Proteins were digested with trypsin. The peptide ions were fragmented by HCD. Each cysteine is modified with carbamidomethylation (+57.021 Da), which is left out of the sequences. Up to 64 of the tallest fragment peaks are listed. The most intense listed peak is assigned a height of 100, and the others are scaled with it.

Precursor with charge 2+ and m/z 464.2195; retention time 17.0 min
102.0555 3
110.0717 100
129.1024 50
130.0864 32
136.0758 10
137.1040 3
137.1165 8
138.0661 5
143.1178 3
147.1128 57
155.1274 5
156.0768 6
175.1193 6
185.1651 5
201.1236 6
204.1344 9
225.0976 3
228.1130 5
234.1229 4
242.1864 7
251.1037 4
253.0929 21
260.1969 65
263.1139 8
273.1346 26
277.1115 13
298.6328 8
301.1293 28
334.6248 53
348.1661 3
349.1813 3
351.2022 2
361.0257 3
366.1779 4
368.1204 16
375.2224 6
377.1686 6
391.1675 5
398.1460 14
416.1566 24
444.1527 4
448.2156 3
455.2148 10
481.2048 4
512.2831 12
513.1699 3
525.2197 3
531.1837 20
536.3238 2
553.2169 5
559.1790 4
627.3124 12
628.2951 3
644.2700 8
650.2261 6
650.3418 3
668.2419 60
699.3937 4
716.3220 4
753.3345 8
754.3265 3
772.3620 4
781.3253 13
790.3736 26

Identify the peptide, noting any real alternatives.
HYN[+0.9840]HDLK (near certain)

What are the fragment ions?
- y1, 147.1128
- y2, 260.1969
- y3, 375.2224
- y4, 512.2831
- y5, 627.3124
- y6, 790.3736
- b2, 301.1293
- b3, 416.1566
- b4, 553.2169
- b4^2+, 277.1115
- b5, 668.2419
- b5^2+, 334.6248
- b6, 781.3253
- b6^2+, 391.1675
- y1-H2O, 129.1024
- y1-NH3, 130.0864
- y2-H2O, 242.1864
- y6-H2O, 772.3620
- b3-H2O, 398.1460
- b5-H2O, 650.2261
- a2, 273.1346
- a4, 525.2197
- a6, 753.3345
- p-H2O^2+, 455.2148
- internal N[+0.9840]H-CO, 225.0976
- internal N[+0.9840]H, 253.0929
- internal HDL, 366.1779
- internal N[+0.9840]HD, 368.1204
- internal N[+0.9840]HDL, 481.2048
- internal YN[+0.9840]HD, 531.1837
- imm(H), 110.0717
- imm(Y), 136.0758